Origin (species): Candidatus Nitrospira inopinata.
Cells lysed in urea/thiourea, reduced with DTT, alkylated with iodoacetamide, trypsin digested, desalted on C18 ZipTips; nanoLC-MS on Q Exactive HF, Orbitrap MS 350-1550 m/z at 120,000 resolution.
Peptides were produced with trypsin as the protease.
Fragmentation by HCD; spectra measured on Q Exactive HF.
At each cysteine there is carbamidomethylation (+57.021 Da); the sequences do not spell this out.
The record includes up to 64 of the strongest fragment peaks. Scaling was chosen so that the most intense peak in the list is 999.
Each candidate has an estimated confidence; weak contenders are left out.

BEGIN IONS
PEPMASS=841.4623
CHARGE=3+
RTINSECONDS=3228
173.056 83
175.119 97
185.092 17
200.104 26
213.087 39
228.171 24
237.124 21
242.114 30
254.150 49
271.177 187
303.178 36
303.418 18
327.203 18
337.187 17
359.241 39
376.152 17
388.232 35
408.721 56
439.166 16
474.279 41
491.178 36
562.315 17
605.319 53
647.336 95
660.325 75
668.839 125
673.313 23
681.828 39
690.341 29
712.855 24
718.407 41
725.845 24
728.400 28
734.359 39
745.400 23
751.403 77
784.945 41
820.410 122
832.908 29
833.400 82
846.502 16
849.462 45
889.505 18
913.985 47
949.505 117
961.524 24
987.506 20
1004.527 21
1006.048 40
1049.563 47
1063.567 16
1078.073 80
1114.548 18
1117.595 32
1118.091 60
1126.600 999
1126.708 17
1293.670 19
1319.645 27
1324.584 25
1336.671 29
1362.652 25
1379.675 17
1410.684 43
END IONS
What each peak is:
175.119	y1 +R
388.232	y3 +VN
728.400	y13^2
784.945	y14^2 +L
849.462	y15^2 +E
913.985	y16^2 +E
949.505	y17^2 +A
1006.048	y18^2 +I
1049.563	y19^2 +S
1078.073	y20^2 +G
1126.600	y21^2 +P
751.403	y21^3
271.177	b2 +VK(+43.01)
1118.091	y21-NH3^2
254.150	b2-NH3
173.056	int GD
242.114	int PGS
Candidate peptides:
1. VK(+43.01)PGSIAEELGVREGDVILEVNR [fairly confident, 85%]
Mods: carbamylation on K2
Chemical formula: C108H184N32O37
Calculated mass: 2521.3500 Da
Error: +6.0 ppm
Backbone bonds with an ion: 11 of 22
Species: Candidatus Nitrospira
Observed mass: 2521.365 Da
Residues the ladder does not order: V1-K2, G11-E20, V21-N22